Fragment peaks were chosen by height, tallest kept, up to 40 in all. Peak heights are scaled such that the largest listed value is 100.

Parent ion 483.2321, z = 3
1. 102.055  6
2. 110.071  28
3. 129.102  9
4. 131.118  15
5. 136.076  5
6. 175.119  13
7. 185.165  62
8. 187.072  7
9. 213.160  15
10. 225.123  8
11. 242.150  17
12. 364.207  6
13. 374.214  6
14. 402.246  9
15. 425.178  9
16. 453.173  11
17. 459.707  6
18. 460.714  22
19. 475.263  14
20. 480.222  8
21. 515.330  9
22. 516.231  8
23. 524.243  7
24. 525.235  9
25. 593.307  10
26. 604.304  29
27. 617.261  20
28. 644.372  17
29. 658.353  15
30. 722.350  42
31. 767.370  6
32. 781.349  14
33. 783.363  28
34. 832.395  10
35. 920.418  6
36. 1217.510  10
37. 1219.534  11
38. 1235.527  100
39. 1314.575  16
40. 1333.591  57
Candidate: IVGEEH(ox)YETAQR
Assignment confidence: 0.70
Precursor neutral mass: 1446.674 Da
Matched peaks:
1235.527,y_10
185.165,a_2
604.304,y_5
110.071,H immonium
460.714,y_7^2
213.160,b_2
475.263,y_4
175.119,y_1
1217.510,y_10-H2O
525.235,y_8^2
516.231,y_8-H2O^2
187.072,internal-GE
374.214,y_3
102.055,E immonium
920.418,y_7
767.370,y_6
136.076,Y immonium

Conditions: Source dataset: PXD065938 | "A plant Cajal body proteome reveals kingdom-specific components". organism=Nicotiana benthamiana. The protein sample was treated with trypsin for digestion. The peak lists were processed by MaxQuant, which moves fragments of known charge to their 1+ m/z.